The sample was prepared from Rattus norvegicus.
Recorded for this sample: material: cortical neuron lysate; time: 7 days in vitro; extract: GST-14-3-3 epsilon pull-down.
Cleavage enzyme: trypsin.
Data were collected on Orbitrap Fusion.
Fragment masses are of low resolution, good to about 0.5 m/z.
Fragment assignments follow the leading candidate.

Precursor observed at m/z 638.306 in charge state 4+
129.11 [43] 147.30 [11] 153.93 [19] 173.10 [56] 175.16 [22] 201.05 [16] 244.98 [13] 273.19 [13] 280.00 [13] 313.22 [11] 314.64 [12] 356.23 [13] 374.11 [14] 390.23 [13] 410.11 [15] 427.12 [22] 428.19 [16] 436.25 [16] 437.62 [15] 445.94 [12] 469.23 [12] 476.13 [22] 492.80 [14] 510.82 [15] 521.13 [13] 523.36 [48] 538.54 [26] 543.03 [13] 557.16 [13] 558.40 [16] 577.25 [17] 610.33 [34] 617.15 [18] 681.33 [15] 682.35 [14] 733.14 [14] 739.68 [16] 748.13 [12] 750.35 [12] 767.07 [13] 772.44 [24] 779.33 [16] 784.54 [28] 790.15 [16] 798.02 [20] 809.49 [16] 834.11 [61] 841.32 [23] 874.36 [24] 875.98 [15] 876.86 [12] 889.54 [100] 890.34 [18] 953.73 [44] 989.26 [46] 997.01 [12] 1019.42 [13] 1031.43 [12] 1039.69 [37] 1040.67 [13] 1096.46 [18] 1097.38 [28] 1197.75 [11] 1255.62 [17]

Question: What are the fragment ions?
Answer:
* 175.16 = y1 +R
* 436.25 = y4 +SSS
* 523.36 = y5 +S
* 610.33 = y6 +S
* 681.33 = y7 +A
* 889.54 = y18++
* 953.73 = y19++ +K
* 989.26 = y20++ +A
* 1039.69 = y21++ +T
* 1096.46 = y22++ +N
* 201.05 = b2 +AE
* 798.02 = b16++
* 875.98 = b18-H2O++
* 173.10 = a2
* 841.32 = y17++ or b17++

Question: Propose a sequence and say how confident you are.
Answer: AETGNTAKPARPPSESSSTASSSSSR
How sure: 0.99
Alternatives: -

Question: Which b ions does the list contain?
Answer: b2 and b16.

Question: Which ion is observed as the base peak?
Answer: Assignment for m/z 889.54: y18++, i.e. the last 18 residues (PARPPSESSSTASSSSSR), charge 2+.

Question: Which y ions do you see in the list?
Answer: y1, y4, y5, y6, y7, y18, y19, y20, y21 and y22.

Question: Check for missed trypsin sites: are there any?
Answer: Count: 0.